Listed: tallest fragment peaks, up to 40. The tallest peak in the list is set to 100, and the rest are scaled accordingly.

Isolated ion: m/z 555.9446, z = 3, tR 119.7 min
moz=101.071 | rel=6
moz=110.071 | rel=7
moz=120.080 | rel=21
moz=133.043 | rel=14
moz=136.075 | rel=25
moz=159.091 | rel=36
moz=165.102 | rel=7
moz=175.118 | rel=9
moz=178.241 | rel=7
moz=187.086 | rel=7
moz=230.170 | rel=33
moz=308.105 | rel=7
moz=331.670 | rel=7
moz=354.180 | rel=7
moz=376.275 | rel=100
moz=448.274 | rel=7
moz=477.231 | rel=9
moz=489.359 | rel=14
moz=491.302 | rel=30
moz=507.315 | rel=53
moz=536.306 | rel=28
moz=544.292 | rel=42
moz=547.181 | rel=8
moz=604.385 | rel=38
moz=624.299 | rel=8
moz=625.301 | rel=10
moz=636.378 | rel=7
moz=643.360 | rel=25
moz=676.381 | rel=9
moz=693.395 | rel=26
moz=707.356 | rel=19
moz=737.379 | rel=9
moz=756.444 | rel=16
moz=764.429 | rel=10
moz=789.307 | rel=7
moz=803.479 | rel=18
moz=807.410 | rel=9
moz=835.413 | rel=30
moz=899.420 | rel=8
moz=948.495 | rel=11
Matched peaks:
* 376.275 = y1
* 507.315 = y2
* 693.395 = y3
* 764.429 = y4
* 789.307 = b7
* 133.043 = immonium C(cam)
* 159.091 = immonium W
* 230.170 = tag ion
Leading candidate: IEC(+57.02)VGDDIAWMK(+229.16) (very likely)
Formula: C70[13C]4H117N16[15N]O22S2
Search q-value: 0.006
From protein: Phosphoenolpyruvate carboxykinase, cytosolic [GTP] (PCK1, A0ABI7WKA3)
Position in protein: 305-316
Residues the ladder does not order: I1-D7

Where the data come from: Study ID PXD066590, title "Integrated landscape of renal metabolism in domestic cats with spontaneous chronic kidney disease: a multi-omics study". Sampled organism(s): Felis catus. Recorded for this sample: material: kidney cortex. Digest: trypsin. Tandem mass spectra were obtained on Orbitrap Fusion Lumos.